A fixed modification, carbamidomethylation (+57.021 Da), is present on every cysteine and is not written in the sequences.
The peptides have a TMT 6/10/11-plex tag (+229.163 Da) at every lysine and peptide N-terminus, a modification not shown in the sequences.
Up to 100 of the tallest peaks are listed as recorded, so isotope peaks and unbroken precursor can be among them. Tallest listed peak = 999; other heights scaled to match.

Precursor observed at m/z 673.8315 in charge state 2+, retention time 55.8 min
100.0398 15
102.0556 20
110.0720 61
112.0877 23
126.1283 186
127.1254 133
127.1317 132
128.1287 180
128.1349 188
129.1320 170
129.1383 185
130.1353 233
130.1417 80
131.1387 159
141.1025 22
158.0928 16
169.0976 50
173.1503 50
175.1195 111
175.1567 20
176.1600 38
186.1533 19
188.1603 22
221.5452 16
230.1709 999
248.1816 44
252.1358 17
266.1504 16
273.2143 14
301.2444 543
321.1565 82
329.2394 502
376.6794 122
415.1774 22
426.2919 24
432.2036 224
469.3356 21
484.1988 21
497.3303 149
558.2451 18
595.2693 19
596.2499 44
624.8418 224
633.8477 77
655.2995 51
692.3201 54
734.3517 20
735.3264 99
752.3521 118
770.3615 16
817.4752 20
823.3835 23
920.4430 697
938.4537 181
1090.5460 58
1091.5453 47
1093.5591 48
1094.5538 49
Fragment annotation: 175.1195: y1, 432.2036: y3, 329.2394: b1, 426.2919: b2, 497.3303: b3, 158.0928: y1-NH3, 415.1774: y3-NH3, 558.2451: y5-H3PO4, 655.2995: y6-H3PO4, 752.3521: y7-H3PO4, 376.6794: y7-H3PO4++, 823.3835: y8-H3PO4, 920.4430: y9-H3PO4, 817.4752: b7-H3PO4, 301.2444: a1, 469.3356: a3, 624.8418: precursor-H3PO4++, 141.1025: int(PA-CO), 169.0976: int(PA), 252.1358: int(PPG), 266.1504: int(PAP), 112.0877: immonium R-NH3, 230.1709: whole tag, 126.1283: reporter, 127.1254: reporter, 127.1317: reporter, 128.1287: reporter, 128.1349: reporter, 129.1320: reporter, 129.1383: reporter, 130.1353: reporter, 130.1417: reporter, 131.1387: reporter
Peptide candidates:
- VPAPPGS(+79.97)PCR (prob. 0.99)
Molecular formula: C52[13C]4H93N15[15N]O18PS; Monoisotopic mass: 1345.6417 Da; Precursor error: +5.0 ppm; Backbone bonds with an ion: 5 of 9; Protein: Protein PML (Pml, Q60953); Location: 11-20; Species: Mus musculus; Order not shown by the fragments: P4-S7, P8-C9

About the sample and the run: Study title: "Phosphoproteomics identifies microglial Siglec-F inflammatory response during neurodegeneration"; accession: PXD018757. The biological material was derived from Mus musculus. Conditions of this sample: method: TMT labelled, phosphopeptide enrichment, LC-MS/MS. Proteolytic enzyme: trypsin. Fragmentation mode: HCD.